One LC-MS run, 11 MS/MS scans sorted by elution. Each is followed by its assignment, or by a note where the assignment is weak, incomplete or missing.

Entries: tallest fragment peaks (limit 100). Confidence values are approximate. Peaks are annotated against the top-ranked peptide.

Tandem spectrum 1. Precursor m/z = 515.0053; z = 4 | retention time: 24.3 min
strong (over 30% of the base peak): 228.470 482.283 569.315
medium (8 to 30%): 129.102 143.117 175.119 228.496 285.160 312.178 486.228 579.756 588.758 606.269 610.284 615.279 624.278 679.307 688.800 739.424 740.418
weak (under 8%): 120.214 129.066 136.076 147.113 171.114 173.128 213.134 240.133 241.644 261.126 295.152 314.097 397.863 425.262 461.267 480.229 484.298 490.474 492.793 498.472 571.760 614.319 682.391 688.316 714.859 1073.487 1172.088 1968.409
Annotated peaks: y1 at 175.119, y2 at 312.178, y3 at 425.262, y3++ at 213.134, y4 at 482.283, y4++ at 241.644, y5 at 569.315, y5++ at 285.160, y6 at 682.391, y7 at 739.424, b4 at 486.228, b5 at 614.319, b11++ at 588.758, b12++ at 624.278, b14++ at 688.316, y2-NH3 at 295.152, b11-H2O++ at 579.756, b12-H2O++ at 615.279, b14-H2O++ at 679.307, int GA at 129.066, int GL-CO at 143.117, int GL at 171.114
Putative peptide: REAEKSEDSSGAAGLSGLHR (confident)
Modified residues: none
Elemental formula: C82H137N29O33
Intensity explained: 63%
Source protein: Protein polybromo-1 (PBRM1, Q86U86)

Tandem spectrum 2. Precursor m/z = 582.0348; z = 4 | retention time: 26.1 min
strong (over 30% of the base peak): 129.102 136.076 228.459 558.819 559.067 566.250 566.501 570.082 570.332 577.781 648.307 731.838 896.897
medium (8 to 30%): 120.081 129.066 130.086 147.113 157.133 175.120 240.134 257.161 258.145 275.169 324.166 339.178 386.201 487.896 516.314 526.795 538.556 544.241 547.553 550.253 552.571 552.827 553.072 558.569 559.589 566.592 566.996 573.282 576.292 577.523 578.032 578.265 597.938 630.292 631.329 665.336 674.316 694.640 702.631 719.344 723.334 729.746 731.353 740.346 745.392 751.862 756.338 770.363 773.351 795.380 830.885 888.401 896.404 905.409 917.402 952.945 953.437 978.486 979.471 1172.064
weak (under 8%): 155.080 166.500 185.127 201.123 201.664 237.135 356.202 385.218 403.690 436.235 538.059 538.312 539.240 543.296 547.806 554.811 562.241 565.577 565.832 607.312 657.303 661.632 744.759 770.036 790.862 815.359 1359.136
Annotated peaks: y1 at 147.113, y2 at 275.169, y4 at 516.314, y5 at 631.329, y6 at 745.392, y14++ at 751.862, y15++ at 795.380, y16++ at 830.885, y17++ at 888.401, y19+++ at 657.303, b3 at 356.202, b6 at 665.336, b15++ at 740.346, b16++ at 790.862, b18++ at 905.409, y1-H2O at 129.102, y1-NH3 at 130.086, y2-H2O at 257.161, y2-NH3 at 258.145, y3-H2O at 385.218, y3-NH3 at 386.201, b3-NH3 at 339.178, b4-NH3 at 436.235, b6-NH3 at 648.307, b6-H2O++ at 324.166, b7-NH3 at 719.344, b8-NH3++ at 403.690, b14-NH3++ at 674.316, b15-H2O++ at 731.353, b15-NH3++ at 731.838, b18-H2O++ at 896.404, b18-NH3++ at 896.897, b19-H2O++ at 952.945, b19-NH3++ at 953.437, parent-H2O++++ at 577.523, parent-NH3++++ at 577.781, int PPDASA at 539.240, parent-NH3++++ isotope at 578.032
Putative peptide: QARPPDASAARGGEDTNDLQQK (confident)
Modified residues: none
Elemental formula: C93H153N33O37
Intensity explained: 40%
Source protein: Protein Wiz (WIZ, O95785)

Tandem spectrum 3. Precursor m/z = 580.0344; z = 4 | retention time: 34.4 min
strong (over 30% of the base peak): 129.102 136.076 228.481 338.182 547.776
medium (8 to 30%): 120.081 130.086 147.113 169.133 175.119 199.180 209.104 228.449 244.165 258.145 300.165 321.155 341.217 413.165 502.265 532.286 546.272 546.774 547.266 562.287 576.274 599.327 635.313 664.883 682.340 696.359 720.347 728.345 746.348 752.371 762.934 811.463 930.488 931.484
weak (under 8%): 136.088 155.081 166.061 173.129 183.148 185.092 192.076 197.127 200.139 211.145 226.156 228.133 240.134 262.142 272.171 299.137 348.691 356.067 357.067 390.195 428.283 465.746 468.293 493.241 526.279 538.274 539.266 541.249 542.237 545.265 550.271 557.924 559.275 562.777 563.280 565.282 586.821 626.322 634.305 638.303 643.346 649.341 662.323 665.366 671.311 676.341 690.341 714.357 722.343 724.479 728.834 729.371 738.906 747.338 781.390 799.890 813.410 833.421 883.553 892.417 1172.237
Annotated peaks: y1 at 147.113, y2 at 262.142, y3 at 390.195, y6 at 720.347, y7 at 833.421, y8 at 930.488, y8++ at 465.746, b2 at 209.104, b5 at 550.271, b6 at 649.341, y1-H2O at 129.102, y1-NH3 at 130.086, y8 isotope at 931.484
Putative peptide: AHNLNVHM(+15.99)SMVHPLTQTQDK (tentative); or AHNLNVHMSM(+15.99)VHPLTQTQDK (tentative)
The doubt is over which residue is modified.
Source protein: Zinc finger protein 276 (ZNF276, Q8N554)

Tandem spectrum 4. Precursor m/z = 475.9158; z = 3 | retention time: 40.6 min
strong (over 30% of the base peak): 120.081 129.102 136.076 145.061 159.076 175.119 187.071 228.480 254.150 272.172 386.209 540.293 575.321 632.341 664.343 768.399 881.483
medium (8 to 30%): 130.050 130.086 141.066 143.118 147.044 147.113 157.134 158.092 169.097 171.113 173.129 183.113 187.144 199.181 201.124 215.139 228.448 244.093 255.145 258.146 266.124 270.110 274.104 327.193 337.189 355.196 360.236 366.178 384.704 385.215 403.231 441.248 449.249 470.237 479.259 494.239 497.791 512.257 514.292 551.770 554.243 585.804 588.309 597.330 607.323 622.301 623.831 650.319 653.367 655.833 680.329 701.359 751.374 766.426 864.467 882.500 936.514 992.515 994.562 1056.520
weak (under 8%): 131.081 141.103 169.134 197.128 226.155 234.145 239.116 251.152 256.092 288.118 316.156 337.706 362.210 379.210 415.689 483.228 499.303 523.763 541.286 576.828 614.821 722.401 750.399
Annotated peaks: y1 at 147.113, y3 at 403.231, y4 at 540.293, y5 at 653.367, y5++ at 327.193, y6 at 768.399, y6++ at 384.704, y7 at 881.483, y7++ at 441.248, y8 at 994.562, y8++ at 497.791, y10++ at 576.828, b2 at 145.061, b3 at 274.104, b10++ at 512.257, y1-H2O at 129.102, y1-NH3 at 130.086, y2-NH3 at 258.146, y3-NH3 at 386.209, y6-H2O at 750.399, y6-NH3 at 751.374, y7-NH3 at 864.467, y11-H2O++ at 632.341, b3-H2O at 256.092, parent-NH3+++ at 470.237, int GEG at 244.093, int EGT-H2O at 270.110, int EGT at 288.118, int DLH at 366.178, int LHQ at 379.210, int LDLH at 479.259, int DLHQ at 494.239
Putative peptide: SGEGTLLDLHQQK (confident)
Modified residues: none
Elemental formula: C60H100N18O22
Intensity explained: 39%
Source protein: Centrosomal protein of 131 kDa (CEP131, Q9UPN4)

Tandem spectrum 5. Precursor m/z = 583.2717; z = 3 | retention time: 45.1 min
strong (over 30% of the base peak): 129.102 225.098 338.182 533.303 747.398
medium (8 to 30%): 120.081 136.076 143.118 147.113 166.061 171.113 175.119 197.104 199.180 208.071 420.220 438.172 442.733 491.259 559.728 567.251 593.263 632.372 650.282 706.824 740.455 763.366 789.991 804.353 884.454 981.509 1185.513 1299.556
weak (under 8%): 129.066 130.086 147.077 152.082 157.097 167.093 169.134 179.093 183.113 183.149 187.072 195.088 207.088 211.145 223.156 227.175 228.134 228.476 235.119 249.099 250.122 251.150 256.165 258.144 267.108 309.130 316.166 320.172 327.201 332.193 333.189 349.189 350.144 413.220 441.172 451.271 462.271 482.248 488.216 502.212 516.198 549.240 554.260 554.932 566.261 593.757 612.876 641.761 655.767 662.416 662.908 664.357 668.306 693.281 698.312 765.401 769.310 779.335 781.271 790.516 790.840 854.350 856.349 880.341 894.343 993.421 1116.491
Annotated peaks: y1 at 147.113, y2 at 250.122, y3 at 349.189, y4 at 462.271, y6 at 664.357, y7 at 765.401, b4 at 441.172, b5 at 554.260, b6 at 668.306, b8 at 854.350, y1-H2O at 129.102, y1-NH3 at 130.086, y7-H2O at 747.398, b6-H2O at 650.282, b7-H2O at 779.335, a2 at 147.077
Putative peptide: SSEHINEGETAMLVCK (fairly confident)
Modified residues: none
Elemental formula: C71H118N20O27S2
Intensity explained: 17%
Source protein: Basigin (BSG, P35613)

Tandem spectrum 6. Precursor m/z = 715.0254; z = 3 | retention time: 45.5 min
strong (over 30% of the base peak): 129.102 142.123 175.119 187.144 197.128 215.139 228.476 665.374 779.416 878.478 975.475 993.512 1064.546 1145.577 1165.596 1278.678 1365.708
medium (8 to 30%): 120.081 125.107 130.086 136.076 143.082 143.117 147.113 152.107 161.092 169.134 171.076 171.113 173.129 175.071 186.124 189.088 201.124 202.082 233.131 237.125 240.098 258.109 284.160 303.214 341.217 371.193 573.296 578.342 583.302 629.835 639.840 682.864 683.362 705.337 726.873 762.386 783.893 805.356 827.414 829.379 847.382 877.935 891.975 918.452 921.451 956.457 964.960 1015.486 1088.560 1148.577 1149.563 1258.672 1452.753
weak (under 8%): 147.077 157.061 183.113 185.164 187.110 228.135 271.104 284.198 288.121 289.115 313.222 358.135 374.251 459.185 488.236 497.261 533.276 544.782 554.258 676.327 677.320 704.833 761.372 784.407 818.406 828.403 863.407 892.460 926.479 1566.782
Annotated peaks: y1 at 175.119, y2 at 303.214, y3 at 374.251, y5 at 578.342, y6 at 665.374, y7 at 779.416, y8 at 878.478, y9 at 993.512, y9++ at 497.261, y10 at 1064.546, y11 at 1165.596, y11++ at 583.302, y12 at 1278.678, y12++ at 639.840, y13 at 1365.708, y13++ at 683.362, y14 at 1452.753, y14++ at 726.873, y15 at 1566.782, y15++ at 783.893, y16++ at 827.414, y17++ at 877.935, y18++ at 921.451, y19++ at 964.960, y20++ at 1015.486, b2 at 215.139, y7-NH3 at 762.386, y11-NH3 at 1148.577, y16-H2O++ at 818.406, y19-NH3++ at 956.457, b2-H2O at 197.128, b3-H2O at 284.160, b4-H2O at 371.193, b9-H2O at 847.382, a2 at 187.144, int SS-CO at 147.077, int SS-H2O at 157.061, int TS-CO at 161.092, int TS-H2O at 171.076, int SL-CO at 173.129, int SS at 175.071, int SL-H2O at 183.113, int TS at 189.088, int SL at 201.124, int SN at 202.082, int SNS-H2O at 271.104, int TAD at 288.121, int SNS at 289.115, imm(F) at 120.081
Putative peptide: LTSSTSNSSLTADVNSGFAKR (confident)
Modified residues: none
Elemental formula: C88H147N27O35
Intensity explained: 62%
Source protein: Kinesin-like protein KIF18A (KIF18A, Q8NI77)
Likely interfering peptide: AVIGIGIEEEDRK, charge 2, m/z 714.89; its peaks: y1 at 147.113, b2 at 171.113, b3 at 284.198, b4 at 341.217, y5 at 676.327, y7 at 918.452, y8 at 975.475, y9 at 1088.560, y10 at 1145.577

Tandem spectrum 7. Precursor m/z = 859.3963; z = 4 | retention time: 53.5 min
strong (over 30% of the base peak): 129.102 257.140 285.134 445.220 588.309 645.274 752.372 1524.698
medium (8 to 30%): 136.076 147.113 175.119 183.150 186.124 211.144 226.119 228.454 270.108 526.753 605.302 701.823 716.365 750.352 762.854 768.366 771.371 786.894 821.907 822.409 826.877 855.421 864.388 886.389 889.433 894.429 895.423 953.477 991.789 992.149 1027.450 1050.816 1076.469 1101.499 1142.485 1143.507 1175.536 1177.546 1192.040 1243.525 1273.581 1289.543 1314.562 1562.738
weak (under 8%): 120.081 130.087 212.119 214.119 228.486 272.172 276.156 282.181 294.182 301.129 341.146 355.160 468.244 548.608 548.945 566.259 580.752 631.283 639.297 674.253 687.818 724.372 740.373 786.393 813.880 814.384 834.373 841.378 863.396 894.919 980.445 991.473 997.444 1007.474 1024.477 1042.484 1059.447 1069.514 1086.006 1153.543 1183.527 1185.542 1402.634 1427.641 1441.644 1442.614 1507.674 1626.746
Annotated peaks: y1 at 147.113, y2 at 276.156, y7 at 750.352, y8 at 864.388, y9 at 1027.450, y10 at 1142.485, y11 at 1243.525, y12 at 1314.562, y13 at 1427.641, y14 at 1524.698, y14++ at 762.854, y20++ at 1042.484, y21++ at 1086.006, y22++ at 1143.507, y23++ at 1192.040, y24++ at 1273.581, y30+++ at 1050.816, b2 at 285.134, b7 at 752.372, b8 at 889.433, b8++ at 445.220, b9++ at 526.753, y1-H2O at 129.102, y1-NH3 at 130.087, y14-NH3 at 1507.674, y23-NH3++ at 1183.527, a2 at 257.140, int PL-CO at 183.150, int GK at 186.124, int PL at 211.144, int PLA at 282.181, int HY at 301.129, int PEAG at 355.160, int PEAGI at 468.244, int PEAGIH at 605.302, imm(F) at 120.081, imm(Y) at 136.076
Putative peptide: HFPEAGIHYPDSTTGDGKPLATDYNGNCSLEK (confident)
Modified residues: none
Elemental formula: C149H220N40O52S
Intensity explained: 52%
Source protein: NADH dehydrogenase [ubiquinone] 1 alpha subcomplex subunit 10, mitochondrial (NDUFA10, O95299)

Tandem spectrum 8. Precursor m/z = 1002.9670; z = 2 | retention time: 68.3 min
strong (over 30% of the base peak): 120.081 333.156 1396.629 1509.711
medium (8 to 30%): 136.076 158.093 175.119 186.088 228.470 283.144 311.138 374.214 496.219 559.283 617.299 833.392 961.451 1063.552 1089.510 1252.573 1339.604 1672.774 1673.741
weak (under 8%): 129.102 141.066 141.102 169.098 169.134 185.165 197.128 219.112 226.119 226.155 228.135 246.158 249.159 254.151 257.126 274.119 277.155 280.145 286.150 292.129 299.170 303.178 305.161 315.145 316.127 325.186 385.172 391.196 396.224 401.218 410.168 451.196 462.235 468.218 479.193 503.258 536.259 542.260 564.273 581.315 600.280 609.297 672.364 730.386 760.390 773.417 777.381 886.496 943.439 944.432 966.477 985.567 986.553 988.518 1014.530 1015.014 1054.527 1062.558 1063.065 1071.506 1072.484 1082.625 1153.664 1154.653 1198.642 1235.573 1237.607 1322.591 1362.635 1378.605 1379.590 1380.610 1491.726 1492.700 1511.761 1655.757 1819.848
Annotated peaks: y1 at 175.119, y2 at 303.178, y3 at 374.214, y4 at 503.258, y5 at 617.299, y6 at 730.386, y7 at 833.392, y8 at 961.451, y9 at 1089.510, y10 at 1252.573, y11 at 1339.604, y12 at 1396.629, y13 at 1509.711, y14 at 1672.774, y15 at 1819.848, b2 at 186.088, b3 at 333.156, b4 at 496.219, b5 at 609.297, y2-NH3 at 286.150, y8-H2O at 943.439, y8-NH3 at 944.432, y9-H2O at 1071.506, y9-NH3 at 1072.484, y9-H2O++ at 536.259, y11-NH3 at 1322.591, y12-H2O at 1378.605, y12-NH3 at 1379.590, y14-NH3 at 1655.757, b3-H2O at 315.145, b3-NH3 at 316.127, b4-NH3 at 479.193, a2 at 158.093, a3 at 305.161, int AF at 219.112, int IN at 228.135, int YI-CO at 249.159, int QQ at 257.126, int YI at 277.155, int FY-CO at 283.144, int YQ at 292.129, int FY at 311.138, imm(F) at 120.081, imm(Y) at 136.076
Putative peptide: NAFYIGSYQQCINEAQR (confident)
Modified residues: none
Elemental formula: C87H129N25O28S
Intensity explained: 73%
Source protein: Coatomer subunit epsilon (COPE, O14579)

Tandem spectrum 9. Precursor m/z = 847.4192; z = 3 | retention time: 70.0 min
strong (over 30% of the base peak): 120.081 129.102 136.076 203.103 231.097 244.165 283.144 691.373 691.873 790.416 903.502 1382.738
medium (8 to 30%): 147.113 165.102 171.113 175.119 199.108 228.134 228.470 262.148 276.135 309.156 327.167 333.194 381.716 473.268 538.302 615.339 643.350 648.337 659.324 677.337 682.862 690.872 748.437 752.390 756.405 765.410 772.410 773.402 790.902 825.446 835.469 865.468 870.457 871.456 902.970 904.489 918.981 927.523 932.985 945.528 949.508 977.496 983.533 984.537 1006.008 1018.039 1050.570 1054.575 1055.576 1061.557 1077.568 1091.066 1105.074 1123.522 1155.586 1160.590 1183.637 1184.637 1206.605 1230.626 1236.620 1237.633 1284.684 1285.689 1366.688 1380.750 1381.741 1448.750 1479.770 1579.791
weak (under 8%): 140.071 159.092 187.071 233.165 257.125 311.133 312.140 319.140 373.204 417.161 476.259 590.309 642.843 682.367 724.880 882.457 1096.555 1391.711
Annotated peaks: y1 at 175.119, y2 at 262.148, y4 at 538.302, y6 at 748.437, y7 at 835.469, y8 at 949.508, y9 at 1077.568, y10 at 1206.605, y12 at 1391.711, y13 at 1448.750, y13++ at 724.880, y14 at 1579.791, y17++ at 977.496, y18++ at 1006.008, y20++ at 1091.066, y21++ at 1155.586, b2 at 231.097, b4 at 417.161, a2 at 203.103, int GLG at 228.134, int GFN at 319.140, imm(F) at 120.081, imm(Y) at 136.076
Putative peptide: TEEGLGFNIMGGKEQNSPIYISR (confident)
Modified residues: none
Elemental formula: C110H174N30O37S
Intensity explained: 28%
Source protein: Protein lin-7 homolog C (LIN7C, Q9NUP9)
Likely interfering peptide: GPHLANSILFQSSGLTNGIIEEKDIHEELPK, charge 4, m/z 847.44; its peaks: y1 at 147.113, y2 at 244.165, b5 at 476.259, b6 at 590.309, y5 at 615.339, b7 at 677.337, y6 at 752.390, b8 at 790.416, b9 at 903.502, b10 at 1050.570, y11 at 1366.688, y12 at 1479.770

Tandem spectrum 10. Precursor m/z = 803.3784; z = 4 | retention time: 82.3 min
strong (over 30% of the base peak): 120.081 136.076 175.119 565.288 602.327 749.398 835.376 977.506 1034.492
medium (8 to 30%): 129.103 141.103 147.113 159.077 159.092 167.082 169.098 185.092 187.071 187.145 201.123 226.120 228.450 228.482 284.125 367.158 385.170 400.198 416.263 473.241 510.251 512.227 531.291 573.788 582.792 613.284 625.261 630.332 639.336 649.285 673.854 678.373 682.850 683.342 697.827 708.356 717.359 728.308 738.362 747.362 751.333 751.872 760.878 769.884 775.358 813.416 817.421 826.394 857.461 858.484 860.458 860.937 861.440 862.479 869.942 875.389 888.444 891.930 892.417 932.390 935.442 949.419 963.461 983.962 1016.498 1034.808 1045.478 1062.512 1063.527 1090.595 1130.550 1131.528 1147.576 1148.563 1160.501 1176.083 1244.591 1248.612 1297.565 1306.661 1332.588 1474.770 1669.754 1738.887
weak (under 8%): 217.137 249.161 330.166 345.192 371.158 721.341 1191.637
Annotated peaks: y1 at 175.119, y4 at 512.227, y6 at 728.308, y8 at 932.390, y9 at 1045.478, y10 at 1160.501, y11 at 1297.565, y11++ at 649.285, y13++ at 751.333, y15 at 1669.754, y15++ at 835.376, y16++ at 891.930, y17++ at 935.442, y18++ at 983.962, b2 at 187.071, b7 at 775.358, b8 at 888.444, b9 at 1016.498, b10 at 1130.550, b11 at 1244.591, b21-NH3++ at 1131.528, a2 at 159.077, a7 at 747.362, int PAG at 226.120, imm(F) at 120.081
Putative peptide: DAMGRPFIQNNPSIPAGFHDLGFTDFSCR (confident)
Modified residues: none
Elemental formula: C142H208N40O42S2
Intensity explained: 31%
Source protein: Ras-responsive element-binding protein 1 (RREB1, Q92766)
Likely interfering peptide: VYHPTHLGSATLSSSLSPADTLDIFADLQR, charge 4, m/z 803.91; its peaks: b3 at 400.198, y3 at 416.263, y4 at 531.291, y5 at 602.327, y6 at 749.398, y7 at 862.479, y8 at 977.506, y9 at 1090.595, y10 at 1191.637, y11 at 1306.661, b17 at 1738.887

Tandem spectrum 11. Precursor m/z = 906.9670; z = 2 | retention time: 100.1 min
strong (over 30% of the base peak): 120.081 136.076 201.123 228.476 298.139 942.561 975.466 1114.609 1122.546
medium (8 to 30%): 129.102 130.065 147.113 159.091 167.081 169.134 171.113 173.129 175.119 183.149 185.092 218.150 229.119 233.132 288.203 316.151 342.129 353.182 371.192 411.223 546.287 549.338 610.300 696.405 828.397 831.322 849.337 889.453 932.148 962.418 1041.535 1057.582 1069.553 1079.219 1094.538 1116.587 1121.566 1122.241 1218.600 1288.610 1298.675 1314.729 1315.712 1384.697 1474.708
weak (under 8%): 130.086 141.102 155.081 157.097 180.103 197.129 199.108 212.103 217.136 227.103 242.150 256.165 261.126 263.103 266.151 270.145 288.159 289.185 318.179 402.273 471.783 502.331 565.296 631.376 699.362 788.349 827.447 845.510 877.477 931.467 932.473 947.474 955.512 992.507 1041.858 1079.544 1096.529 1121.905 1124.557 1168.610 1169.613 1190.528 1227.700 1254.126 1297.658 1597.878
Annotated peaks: y1 at 147.113, y2 at 218.150, y3 at 289.185, y4 at 402.273, y5 at 549.338, y6 at 696.405, y7 at 827.447, y8 at 955.512, y9 at 1069.553, y10 at 1168.610, y11 at 1297.658, y12 at 1384.697, b2 at 229.119, b3 at 316.151, y1-H2O at 129.102, y1-NH3 at 130.086, b3-H2O at 298.139, b4-H2O at 411.223, a2 at 201.123, a3 at 288.159, int LAA at 256.165, imm(F) at 120.081, y10 isotope at 1169.613
Putative peptide: DISISEVNQMFFLAAK (confident)
Modified residues: none
Elemental formula: C82H129N19O25S
Intensity explained: 30%
Source protein: Phosphatidylinositol N-acetylglucosaminyltransferase subunit P (PIGP, P57054)
Likely interfering peptide: RQWVEEFFPSVSLGDPTLETLLR, charge 3, m/z 907.14; its peaks: y1 at 175.119, y2 at 288.203, y5 at 631.376, b5 at 699.362, b6 at 828.397, y7 at 845.510, y8 at 942.561, b7 at 975.466, y10 at 1114.609, y11 at 1227.700, y12 at 1314.729, y15 at 1597.878

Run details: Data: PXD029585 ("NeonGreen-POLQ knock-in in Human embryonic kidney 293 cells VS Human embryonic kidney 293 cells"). Biological source: Homo sapiens. Pull-down of endogenously NeonGreen-tagged DNA polymerase theta (Polθ) from nuclear extracts of HEK-293T knock-in cells to identify its binding partners, compared with the same beads incubated in extracts of untagged parental HEK cells. The study addresses how Polθ repairs DNA double-strand breaks in mitosis and interacts with homologous recombination proteins; three independent experiments were analysed. Sample conditions: strain: HEK-293T; material: nuclear extract; extract: mNeonGreen-Trap immunoprecipitation. The digestion used trypsin. The spectra come from Orbitrap Exploris 480, and fragmentation was by HCD.